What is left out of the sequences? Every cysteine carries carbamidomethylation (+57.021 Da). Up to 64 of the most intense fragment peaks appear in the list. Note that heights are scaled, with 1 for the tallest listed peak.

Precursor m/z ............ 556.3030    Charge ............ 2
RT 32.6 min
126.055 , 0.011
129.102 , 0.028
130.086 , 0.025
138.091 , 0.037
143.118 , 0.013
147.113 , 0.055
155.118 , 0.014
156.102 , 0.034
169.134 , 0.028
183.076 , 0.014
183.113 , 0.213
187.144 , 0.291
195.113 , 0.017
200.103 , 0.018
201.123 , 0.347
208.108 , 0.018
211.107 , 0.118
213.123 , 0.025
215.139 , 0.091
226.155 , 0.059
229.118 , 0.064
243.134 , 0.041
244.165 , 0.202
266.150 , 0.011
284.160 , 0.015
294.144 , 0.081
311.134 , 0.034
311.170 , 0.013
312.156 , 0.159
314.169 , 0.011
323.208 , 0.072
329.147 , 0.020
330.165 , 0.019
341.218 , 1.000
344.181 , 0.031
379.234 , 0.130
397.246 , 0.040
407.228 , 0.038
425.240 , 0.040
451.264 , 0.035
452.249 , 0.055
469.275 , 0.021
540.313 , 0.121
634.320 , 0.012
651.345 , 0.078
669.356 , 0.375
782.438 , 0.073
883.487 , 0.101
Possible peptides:
#1 EVTIEAQPPK 0.99
Mods: none | From protein: Pregnancy-specific beta-1-glycoprotein 9 (PSG9, Q00887) | Protein's organism: Homo sapiens | Order not fixed by the main ion series: E1-V2
Labelled peaks: 129.102 [y1-18], 130.086 [y1-17], 147.113 [y1], 187.144 [internal TI-28], 195.113 [internal PP], 200.103 [internal AQ], 201.123 [a2], 211.107 [b2-18], 215.139 [internal TI], 226.155 [y2-18], 229.118 [b2], 243.134 [internal IE], 244.165 [y2], 311.134 [internal EAQ-18], 312.156 [b3-18], 314.169 [internal IEA], 323.208 [y3-18], 329.147 [internal EAQ], 330.165 [b3], 341.218 [y3], 344.181 [internal TIE], 425.240 [b4-18], 451.264 [y4-18], 452.249 [y4-17], 469.275 [y4], 540.313 [y5], 651.345 [y6-18], 669.356 [y6], 782.438 [y7], 883.487 [y8]

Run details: Sample origin: Homo sapiens. Frag. method: HCD.